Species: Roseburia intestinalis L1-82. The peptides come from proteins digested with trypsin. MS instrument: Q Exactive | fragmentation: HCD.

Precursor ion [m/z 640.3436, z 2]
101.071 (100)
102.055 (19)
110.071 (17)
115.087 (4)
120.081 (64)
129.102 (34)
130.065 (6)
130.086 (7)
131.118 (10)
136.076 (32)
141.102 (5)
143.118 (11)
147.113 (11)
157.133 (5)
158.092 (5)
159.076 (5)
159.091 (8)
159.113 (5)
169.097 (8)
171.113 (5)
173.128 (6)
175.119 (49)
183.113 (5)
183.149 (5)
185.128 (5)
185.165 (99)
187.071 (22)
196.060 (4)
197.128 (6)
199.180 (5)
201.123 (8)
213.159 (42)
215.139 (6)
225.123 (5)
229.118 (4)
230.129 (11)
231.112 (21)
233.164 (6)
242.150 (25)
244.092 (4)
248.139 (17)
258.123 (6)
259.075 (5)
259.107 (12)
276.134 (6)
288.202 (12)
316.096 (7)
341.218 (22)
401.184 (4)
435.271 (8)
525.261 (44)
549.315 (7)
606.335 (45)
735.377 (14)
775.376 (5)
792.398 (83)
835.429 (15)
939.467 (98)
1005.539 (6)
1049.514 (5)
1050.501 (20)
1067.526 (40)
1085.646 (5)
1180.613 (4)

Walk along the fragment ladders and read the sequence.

The neutral mass of the precursor (m/z 640.3436, 2+) is 1278.673 Da.

y series, reading in from the C-terminus, initial value water plus a proton (19.018):
y1 175.119: +156.101 = R
y2 288.202: +113.083 = L/I
y3 435.271: +147.069 = F
y4 549.315: +114.044 = N
y5 606.335: +57.020 = G
y6 735.377: +129.042 = E
y7 792.398: +57.021 = G
y8 939.467: +147.069 = F
y9 1067.526: +128.059 = Q
y10 1180.613: +113.087 = L/I
Taking the last y ion from MH+ leaves 99.07 = V

b series, N-terminal end first, starting from the mass of a proton (1.007):
b2 213.159: +212.152 = a mass that would fit L/I + V
b3 341.218: +128.059 = Q

The matched sequence, VLQFGEGNFLR, has a theoretical mass of 1278.672 Da. Caveat: nothing in these steps tells L from I.

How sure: 0.99
Peak annotations:
101.07,imm(Q)
102.06,imm(E)
120.08,imm(F)
158.09,y1-NH3
159.08,int(GE-CO)
175.12,y1
185.17,a2
187.07,int(GE)
213.16,b2
242.15,int(LQ)
244.09,int(GEG)
248.14,int(QF-CO)
276.13,int(QF)
288.20,y2
341.22,b3
435.27,y3
525.26,y9-H2O++
549.32,y4
606.34,y5
735.38,y6
775.38,y7-NH3
792.40,y7
939.47,y8
1049.51,y9-H2O
1050.50,y9-NH3
1067.53,y9
1180.61,y10